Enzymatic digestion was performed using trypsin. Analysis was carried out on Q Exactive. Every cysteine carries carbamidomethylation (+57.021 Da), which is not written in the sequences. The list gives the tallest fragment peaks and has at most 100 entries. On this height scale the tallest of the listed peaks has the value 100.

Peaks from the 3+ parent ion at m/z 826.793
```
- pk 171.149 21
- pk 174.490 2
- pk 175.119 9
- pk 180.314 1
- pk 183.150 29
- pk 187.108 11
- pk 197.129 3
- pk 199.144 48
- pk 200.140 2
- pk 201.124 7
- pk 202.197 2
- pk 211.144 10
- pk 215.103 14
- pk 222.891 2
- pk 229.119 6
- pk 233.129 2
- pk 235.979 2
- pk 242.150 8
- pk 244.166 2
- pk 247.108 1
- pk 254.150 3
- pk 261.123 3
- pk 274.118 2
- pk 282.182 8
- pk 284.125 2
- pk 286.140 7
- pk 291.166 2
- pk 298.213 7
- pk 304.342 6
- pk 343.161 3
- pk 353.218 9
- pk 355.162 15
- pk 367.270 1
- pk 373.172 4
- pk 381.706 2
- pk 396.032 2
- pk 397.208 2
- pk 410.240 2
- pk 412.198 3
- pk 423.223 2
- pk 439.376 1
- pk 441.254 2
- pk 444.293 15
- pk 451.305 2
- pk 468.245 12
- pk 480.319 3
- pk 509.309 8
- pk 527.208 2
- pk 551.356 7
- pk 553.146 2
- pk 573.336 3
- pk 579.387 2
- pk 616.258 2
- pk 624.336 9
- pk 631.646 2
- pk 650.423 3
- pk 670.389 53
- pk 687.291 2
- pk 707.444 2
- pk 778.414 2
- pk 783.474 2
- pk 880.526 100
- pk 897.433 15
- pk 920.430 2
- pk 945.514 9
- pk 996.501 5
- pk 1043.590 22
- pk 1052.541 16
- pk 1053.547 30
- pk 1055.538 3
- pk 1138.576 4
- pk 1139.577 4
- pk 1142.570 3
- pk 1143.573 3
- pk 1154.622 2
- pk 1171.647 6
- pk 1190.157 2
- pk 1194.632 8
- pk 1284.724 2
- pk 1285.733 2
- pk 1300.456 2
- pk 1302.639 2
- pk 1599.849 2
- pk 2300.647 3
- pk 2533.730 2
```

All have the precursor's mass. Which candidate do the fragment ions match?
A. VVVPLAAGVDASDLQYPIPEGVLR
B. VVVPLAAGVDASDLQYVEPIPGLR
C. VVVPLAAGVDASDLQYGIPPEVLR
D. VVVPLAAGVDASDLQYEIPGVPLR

A, that is, VVVPLAAGVDASDLQYPIPEGVLR. b and y ion matches: 16 for A, 12 for B, 12 for C and 12 for D.

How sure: near certain, 99%
Ion assignments: a2 = 171.149, y1 = 175.119, int(PL-CO) = 183.150, int(VD-CO) = 187.108, int(VP) = 197.129, b2 = 199.144, int(DL-CO) = 201.124, int(PL) = 211.144, int(VD) = 215.103, int(DL) = 229.119, int(YP-CO) = 233.129, int(LQ) = 242.150, int(YP) = 261.123, int(PLA) = 282.182, int(PEG) = 284.125, int(VDA) = 286.140, b3 = 298.213, int(AGVD) = 343.161, int(PLAA) = 353.218, int(VDAS) = 373.172, int(IPEG) = 397.208, int(PLAAG) = 410.240, y4 = 444.293, int(PLAAGV) = 509.309, y5 = 573.336, b6 = 579.387, b7 = 650.423, y6 = 670.389, b8 = 707.444, y7 = 783.474, y8 = 880.526, y9 = 1043.590, y10-NH3 = 1154.622, y10 = 1171.647, y23++ = 1190.157, b13 = 1194.632, y11 = 1284.724, y11 isotope = 1285.733